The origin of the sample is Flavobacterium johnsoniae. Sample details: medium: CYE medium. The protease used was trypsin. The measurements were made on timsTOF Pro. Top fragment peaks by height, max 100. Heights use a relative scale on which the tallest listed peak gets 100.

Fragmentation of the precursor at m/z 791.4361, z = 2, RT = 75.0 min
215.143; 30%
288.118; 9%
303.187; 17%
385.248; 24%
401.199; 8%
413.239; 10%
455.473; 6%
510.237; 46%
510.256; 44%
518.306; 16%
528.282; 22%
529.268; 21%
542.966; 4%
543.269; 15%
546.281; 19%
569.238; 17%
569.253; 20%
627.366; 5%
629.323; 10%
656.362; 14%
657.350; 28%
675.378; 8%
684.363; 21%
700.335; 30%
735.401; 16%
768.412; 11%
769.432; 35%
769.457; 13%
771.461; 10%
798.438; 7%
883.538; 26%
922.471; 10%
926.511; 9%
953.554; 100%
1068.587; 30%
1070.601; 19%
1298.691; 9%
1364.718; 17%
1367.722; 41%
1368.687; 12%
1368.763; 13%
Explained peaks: {"y9": 953.554, "y13": 1367.722, "y7": 769.432, "b2": 215.143, "b7": 700.335, "y10": 1068.587, "y13^2": 684.363, "b13": 1364.718, "y5": 543.269, "y6": 656.362, "int(IDAI)": 413.239, "b6": 629.323, "int(TAD)": 288.118, "b9": 926.511, "y13-H2O^2": 675.378, "b4": 401.199}
Proposed peptide: ITADIDAIILGMHAK, firm, 99%
Modified residues: none
Theoretical neutral mass: 1580.8596 Da
Mass error: -1.2 ppm
Cleavages seen: 9 of 14
Species: Flavobacterium johnsoniae
Precursor neutral mass: 1580.858 Da
Order not fixed by the main ion series: I1-T2, A3-D4, G11-H13, A14-K15